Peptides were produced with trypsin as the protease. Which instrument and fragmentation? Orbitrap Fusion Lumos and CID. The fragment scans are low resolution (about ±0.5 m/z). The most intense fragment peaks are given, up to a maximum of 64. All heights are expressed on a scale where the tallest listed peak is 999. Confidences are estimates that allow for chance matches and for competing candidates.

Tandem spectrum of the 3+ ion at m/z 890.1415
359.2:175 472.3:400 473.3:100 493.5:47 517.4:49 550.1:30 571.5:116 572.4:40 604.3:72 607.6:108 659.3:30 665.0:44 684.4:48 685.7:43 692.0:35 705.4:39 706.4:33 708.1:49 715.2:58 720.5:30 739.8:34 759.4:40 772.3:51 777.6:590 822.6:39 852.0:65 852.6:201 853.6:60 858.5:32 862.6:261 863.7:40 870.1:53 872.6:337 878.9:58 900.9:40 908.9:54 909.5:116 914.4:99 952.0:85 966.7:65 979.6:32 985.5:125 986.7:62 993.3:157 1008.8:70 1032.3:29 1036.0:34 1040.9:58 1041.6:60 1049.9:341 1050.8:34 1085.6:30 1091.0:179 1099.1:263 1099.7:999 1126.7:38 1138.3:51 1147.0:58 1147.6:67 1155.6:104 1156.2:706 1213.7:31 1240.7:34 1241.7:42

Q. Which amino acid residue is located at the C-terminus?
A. Arginine, written R.

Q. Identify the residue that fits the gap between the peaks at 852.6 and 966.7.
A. A residue mass of 114.0, that of asparagine (N), matches the observed gap of 114.1.

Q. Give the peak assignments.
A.
- 359.2: y3
- 472.3: y4
- 571.5: y5
- 684.4: y6
- 852.6: y8
- 966.7: y9
- 1126.7: y10
- 1240.7: y11
- 1099.7: y19++
- 1156.2: y20++
- 822.6: b5
- 985.5: b6
- 1213.7: b8
- 607.6: b8++
- 715.2: b10++
- 852.0: b12++
- 993.3: b15++
- 1049.9: b16++
- 1099.1: b17++
- 1155.6: b18++
- 473.3: y4 iso1
- 572.4: y5 iso1
- 853.6: y8 iso1
- 986.7: b6 iso1

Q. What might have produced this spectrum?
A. [TMT6plex]-QIHTLYLDNTNC[Carbamidomethyl]NPALVLPSR
Confidence: very high

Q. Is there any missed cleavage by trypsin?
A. No, none.

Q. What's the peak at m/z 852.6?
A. m/z 852.6 is y8: the last 8 residues (PALVLPSR), charge 1+.

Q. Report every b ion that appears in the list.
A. b5, b6, b8, b10, b12, b15, b16, b17 and b18.

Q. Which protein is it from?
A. 5' exonuclease Apollo (DCLRE1B, Q9H816), residues 138 to 158.